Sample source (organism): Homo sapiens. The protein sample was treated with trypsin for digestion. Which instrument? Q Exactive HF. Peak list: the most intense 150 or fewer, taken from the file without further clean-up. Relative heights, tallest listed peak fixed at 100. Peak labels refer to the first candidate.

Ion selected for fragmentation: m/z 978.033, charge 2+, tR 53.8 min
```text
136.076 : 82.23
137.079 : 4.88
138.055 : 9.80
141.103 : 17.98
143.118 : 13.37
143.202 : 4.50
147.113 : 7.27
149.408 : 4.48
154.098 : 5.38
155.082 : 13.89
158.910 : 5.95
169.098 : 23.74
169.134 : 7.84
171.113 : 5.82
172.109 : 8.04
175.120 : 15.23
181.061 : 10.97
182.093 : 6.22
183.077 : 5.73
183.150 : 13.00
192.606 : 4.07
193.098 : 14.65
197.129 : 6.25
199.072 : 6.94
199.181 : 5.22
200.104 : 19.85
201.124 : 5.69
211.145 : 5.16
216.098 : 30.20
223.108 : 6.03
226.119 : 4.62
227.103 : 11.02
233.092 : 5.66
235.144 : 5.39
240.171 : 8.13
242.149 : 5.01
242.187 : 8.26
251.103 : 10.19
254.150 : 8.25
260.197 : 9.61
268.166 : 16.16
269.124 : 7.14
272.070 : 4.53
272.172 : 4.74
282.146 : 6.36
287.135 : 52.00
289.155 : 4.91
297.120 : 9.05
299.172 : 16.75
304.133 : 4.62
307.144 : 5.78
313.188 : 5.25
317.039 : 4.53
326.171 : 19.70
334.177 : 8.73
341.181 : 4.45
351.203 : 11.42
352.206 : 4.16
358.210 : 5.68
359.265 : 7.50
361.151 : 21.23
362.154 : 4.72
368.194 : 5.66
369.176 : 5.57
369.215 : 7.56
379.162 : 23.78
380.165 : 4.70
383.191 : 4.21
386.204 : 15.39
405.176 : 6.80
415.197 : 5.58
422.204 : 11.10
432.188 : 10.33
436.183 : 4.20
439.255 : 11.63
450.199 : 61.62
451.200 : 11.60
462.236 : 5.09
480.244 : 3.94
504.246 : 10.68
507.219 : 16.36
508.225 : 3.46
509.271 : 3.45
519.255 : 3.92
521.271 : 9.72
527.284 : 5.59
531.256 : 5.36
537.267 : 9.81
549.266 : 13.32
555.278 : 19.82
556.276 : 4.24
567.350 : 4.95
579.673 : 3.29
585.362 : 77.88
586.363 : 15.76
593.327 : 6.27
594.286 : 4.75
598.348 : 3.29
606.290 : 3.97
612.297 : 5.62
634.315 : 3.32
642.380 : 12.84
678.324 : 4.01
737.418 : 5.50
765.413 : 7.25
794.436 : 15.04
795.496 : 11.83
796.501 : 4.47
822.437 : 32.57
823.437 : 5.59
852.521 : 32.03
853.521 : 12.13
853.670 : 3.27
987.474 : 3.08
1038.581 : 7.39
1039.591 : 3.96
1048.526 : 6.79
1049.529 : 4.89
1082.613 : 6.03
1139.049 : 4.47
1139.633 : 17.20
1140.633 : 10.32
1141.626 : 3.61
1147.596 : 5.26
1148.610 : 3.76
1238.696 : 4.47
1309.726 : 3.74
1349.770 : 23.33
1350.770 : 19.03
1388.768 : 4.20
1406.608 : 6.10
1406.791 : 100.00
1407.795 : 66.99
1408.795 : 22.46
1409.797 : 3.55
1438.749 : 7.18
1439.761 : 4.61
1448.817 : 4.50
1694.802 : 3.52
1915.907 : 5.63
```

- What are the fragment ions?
  m/z 147.11: y1 +K
m/z 260.20: y2 +L
m/z 359.27: y3 +V
m/z 585.36: y5 +PE
m/z 795.50: y7 +PI
m/z 852.52: y8 +G
m/z 1038.58: y9 +E[Carbamidomethyl]
m/z 1139.63: y10 +T
m/z 1238.70: y11 +V
m/z 1406.79: y13 +PA
m/z 251.10: b2 +YS
m/z 379.16: b3 +Q
m/z 450.20: b4 +A
m/z 549.27: b5 +V
m/z 242.19: y2-H2O
m/z 567.35: y5-H2O
m/z 1388.77: y13-H2O
m/z 233.09: b2-H2O
m/z 361.15: b3-H2O
m/z 432.19: b4-H2O
m/z 531.26: b5-H2O
m/z 223.11: a2
m/z 422.20: a4
m/z 521.27: a5
m/z 268.17: internal-AVP
m/z 269.12: internal-SQA-H2O
m/z 287.14: internal-SQA
m/z 299.17: internal-QAV
m/z 326.17: internal-PEV
m/z 369.22: internal-PAVT
m/z 386.20: internal-SQAV
m/z 439.26: internal-IPEV
m/z 555.28: internal-PAVTE[Carbamidomethyl]
m/z 612.30: internal-PAVTE[Carbamidomethyl]G
m/z 136.08: imm. Y
m/z 137.08: imm. Y+i
m/z 362.15: b3-H2O+i
m/z 380.17: b3+i
m/z 451.20: b4+i
m/z 556.28: internal-PAVTE[Carbamidomethyl]+i
m/z 586.36: y5+i
m/z 796.50: y7+i
m/z 853.52: y8+i
m/z 1039.59: y9+i
m/z 1140.63: y10+i
m/z 1407.80: y13+i
m/z 1408.80: y13+2i
m/z 1409.80: y13+3i

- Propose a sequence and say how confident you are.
  YSQAVPAVTE[Carbamidomethyl]GPIPEVLK
Confidence: fairly high, 90%
Other contenders: none found

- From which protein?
  Cathepsin D (CTSD, P07339), residues 55 to 72.

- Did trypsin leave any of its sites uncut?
  No missed cleavages.

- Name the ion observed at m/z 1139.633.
  The peak at m/z 1139.633 is y10: the last 10 residues (TEGPIPEVLK), charge 1+.